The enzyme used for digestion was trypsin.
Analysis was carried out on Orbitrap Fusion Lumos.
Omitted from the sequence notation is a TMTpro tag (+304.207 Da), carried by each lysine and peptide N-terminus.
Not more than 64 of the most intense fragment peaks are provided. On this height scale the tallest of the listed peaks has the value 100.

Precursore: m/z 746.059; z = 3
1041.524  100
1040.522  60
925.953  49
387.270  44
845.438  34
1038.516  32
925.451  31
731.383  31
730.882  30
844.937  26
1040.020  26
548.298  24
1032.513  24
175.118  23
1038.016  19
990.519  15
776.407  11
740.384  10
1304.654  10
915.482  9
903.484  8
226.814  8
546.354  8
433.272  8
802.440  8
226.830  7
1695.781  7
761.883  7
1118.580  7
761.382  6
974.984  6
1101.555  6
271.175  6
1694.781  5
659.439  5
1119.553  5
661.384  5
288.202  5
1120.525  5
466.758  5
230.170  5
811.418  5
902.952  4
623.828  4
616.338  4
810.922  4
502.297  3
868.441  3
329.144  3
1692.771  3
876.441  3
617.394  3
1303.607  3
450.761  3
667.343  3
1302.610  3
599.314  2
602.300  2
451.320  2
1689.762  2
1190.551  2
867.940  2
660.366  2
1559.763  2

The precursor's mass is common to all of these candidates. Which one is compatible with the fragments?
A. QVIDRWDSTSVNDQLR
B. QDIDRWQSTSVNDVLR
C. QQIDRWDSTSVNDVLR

B, QDIDRWQSTSVNDVLR. Series b and y, matched ions: 4 for A, 24 for B and 16 for C.

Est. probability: 0.99
Peak labels:
b13(2+) M+1 925.953
y3 387.270
y14(2+) M+1 845.438
b13(2+) 925.451
y12(2+) M+1 731.383
y12(2+) 730.882
y14(2+) 844.937
b2 548.298
y1 175.118
y9 990.519
b4 776.407
p-NH3(3+) 740.384
y11 1304.654
b5-NH3 915.482
y8 903.484
b1 433.272
y7 802.440
b10(2+) M+1 761.883
b6 1118.580
b10(2+) 761.382
b14(2+) 974.984
b6-NH3 1101.555
y2-NH3 271.175
b3 661.384
y2 288.202
b5(2+) 466.758
b11(2+) M+1 811.418
b7(2+) 623.828
y5 616.338
b11(2+) 810.922
y4 502.297
b12(2+) M+1 868.441
internal VND 329.144
b8(2+) 667.343
y5-NH3 599.314
b12(2+) 867.940